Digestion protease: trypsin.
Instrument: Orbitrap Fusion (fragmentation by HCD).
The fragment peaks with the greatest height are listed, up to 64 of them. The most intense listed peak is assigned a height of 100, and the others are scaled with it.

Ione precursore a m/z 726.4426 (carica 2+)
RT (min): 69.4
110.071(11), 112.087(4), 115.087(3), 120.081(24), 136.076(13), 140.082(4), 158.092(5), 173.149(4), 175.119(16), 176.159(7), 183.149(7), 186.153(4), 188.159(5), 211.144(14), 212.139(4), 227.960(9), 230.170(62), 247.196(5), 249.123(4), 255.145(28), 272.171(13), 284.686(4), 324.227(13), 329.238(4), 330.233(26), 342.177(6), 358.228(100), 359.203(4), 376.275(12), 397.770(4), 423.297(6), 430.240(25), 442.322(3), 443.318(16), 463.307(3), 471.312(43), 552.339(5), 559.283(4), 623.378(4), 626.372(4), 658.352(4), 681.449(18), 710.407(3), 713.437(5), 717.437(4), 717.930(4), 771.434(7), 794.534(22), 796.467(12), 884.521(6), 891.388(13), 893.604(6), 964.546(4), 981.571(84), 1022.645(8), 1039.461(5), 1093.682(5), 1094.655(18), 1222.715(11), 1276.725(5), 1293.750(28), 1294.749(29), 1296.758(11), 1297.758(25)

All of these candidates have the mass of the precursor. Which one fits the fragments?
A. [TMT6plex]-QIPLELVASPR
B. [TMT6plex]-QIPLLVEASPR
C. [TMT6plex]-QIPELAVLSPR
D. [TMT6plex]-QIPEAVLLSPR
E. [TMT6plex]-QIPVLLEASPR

Which one? B, [TMT6plex]-QIPLLVEASPR. The number of matched b and y ions is 13 for A, 17 for B, 9 for C, 9 for D and 13 for E.

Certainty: very high
Fragment ions: imm R-NH3 (112.09), y1-NH3 (158.09), y1 (175.12), int IP-CO (183.15), int IP (211.14), whole tag (230.17), y2-NH3 (255.15), y2 (272.17), int IPL (324.23), a1 (330.23), y3-NH3 (342.18), b1 (358.23), y3 (359.20), int PLLV (423.30), y4 (430.24), a2 (443.32), b2 (471.31), int PLLVE (552.34), y5 (559.28), int PLLVEA (623.38), y6 (658.35), b4 (681.45), prec-H2O²⁺ (717.44), prec-NH3²⁺ (717.93), y7 (771.43), b5 (794.53), y8 (884.52), b6 (893.60), y9-NH3 (964.55), y9 (981.57), b7 (1022.65), b8 (1093.68), y10 (1094.66)